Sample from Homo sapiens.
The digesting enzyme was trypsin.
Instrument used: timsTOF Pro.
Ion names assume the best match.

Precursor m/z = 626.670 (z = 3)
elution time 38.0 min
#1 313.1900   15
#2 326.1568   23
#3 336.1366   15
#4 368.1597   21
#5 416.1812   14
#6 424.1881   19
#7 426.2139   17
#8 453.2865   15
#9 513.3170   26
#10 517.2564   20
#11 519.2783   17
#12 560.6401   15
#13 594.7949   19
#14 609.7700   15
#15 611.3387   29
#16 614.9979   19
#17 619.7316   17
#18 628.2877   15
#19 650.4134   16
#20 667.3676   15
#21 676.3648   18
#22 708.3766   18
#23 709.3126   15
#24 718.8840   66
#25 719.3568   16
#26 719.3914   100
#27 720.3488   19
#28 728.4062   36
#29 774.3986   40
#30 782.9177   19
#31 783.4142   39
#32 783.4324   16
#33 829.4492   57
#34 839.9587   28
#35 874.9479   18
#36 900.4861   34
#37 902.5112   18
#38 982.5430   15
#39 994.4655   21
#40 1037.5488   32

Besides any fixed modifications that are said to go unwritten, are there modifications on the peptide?
No modifications to list.

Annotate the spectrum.
y13^2+ M+1 719.3914, y13^2+ 718.8840, y7 829.4492, y14-NH3^2+ 774.3986, y6 728.4062, y8 900.4861, y9 1037.5488, y11^2+ 611.3387, y4 513.3170, y14^2+ 782.9177, y9^2+ 519.2783

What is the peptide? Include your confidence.
EALQSQALHATSQQPLR
Confidence: 0.99

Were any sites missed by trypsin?
None present.

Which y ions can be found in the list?
y4, y6, y7, y8, y9, y11, y13 and y14.

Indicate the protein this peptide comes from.
Septin-8 (SEPTIN8, Q92599), residues 406 to 422.